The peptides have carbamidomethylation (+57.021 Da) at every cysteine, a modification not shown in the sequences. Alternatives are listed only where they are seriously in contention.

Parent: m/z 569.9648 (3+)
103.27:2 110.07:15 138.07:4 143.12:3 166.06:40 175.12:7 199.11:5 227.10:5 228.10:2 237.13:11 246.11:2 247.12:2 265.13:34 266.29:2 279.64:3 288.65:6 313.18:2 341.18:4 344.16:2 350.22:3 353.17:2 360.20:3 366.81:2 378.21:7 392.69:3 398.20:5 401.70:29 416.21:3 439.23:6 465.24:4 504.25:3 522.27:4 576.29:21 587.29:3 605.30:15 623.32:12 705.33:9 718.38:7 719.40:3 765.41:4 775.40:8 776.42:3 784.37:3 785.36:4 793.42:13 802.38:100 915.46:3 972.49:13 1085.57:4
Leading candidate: DEKLHLVAPEELLSD
Assignment confidence: 90%
Chemical formula: C75H122N18O27 | Backbone bonds with an ion: 5 of 14 | Taxon: Mus musculus | Observed mass: 1706.873 Da
Fragment matches:
* 110.07 = immonium H
* 199.11 = int(PE-CO)
* 227.10 = int(PE)
* 576.29 = y5
* 605.30 = b5-H2O
* 623.32 = b5
* 705.33 = y6
* 802.38 = y7
* 972.49 = y9
* 1085.57 = y10

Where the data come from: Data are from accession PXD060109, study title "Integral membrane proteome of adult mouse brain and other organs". Sampled organism(s): Mus musculus. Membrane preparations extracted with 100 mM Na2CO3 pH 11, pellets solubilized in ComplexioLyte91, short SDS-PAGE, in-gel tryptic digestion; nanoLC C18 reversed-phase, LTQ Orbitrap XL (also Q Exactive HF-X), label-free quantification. Sample conditions: genotype: wild type; material: forebrain; extract: integral membrane fraction (carbonate-extracted); time: adult. Cleaved with trypsin.